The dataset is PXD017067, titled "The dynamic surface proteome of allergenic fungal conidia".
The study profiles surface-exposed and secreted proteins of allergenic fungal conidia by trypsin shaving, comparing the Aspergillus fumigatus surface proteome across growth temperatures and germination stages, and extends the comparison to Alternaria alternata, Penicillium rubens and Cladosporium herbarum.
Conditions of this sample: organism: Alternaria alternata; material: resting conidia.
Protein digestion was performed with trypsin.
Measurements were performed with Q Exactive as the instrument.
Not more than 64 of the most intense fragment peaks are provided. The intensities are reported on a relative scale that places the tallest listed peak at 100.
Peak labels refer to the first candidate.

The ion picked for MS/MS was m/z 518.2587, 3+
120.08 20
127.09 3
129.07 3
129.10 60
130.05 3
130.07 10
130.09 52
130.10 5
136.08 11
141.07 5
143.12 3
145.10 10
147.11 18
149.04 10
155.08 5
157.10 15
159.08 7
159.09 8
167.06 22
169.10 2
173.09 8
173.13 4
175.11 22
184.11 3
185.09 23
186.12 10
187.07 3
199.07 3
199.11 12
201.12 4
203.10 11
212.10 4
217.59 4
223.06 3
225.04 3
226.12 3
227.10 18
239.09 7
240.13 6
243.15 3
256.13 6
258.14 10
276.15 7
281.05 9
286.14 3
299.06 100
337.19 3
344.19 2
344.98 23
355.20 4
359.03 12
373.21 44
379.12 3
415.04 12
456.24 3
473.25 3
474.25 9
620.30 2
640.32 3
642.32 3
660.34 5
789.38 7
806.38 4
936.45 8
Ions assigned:
y1 +K: 147.11
y2 +E: 276.15
y3 +P: 373.21
y4 +T: 474.25
y5 +W: 660.34
y6 +E: 789.38
y7 +F: 936.45
y11^2+: 640.32
b2 +TT: 203.10
y1-H2O: 129.10
y1-NH3: 130.09
y2-H2O: 258.14
y3-H2O: 355.20
y4-H2O: 456.24
y5-H2O: 642.32
b2-H2O: 185.09
b3-H2O: 256.13
a2: 175.11
internal GGK: 243.15
internal TGGK: 344.19
imm. F: 120.08
imm. W: 159.09
Sequences that fit:
#1 TTATGGKFEWTPEK (very strong, 99%)
Mods: none; Chemical formula: C70H105N17O23; Mass error: -1.7 ppm; Intensity explained: 46%; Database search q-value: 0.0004; Observed mass: 1551.754 Da; Specificity: one end was not made by the enzyme; Order not fixed by the main ion series: T4-K7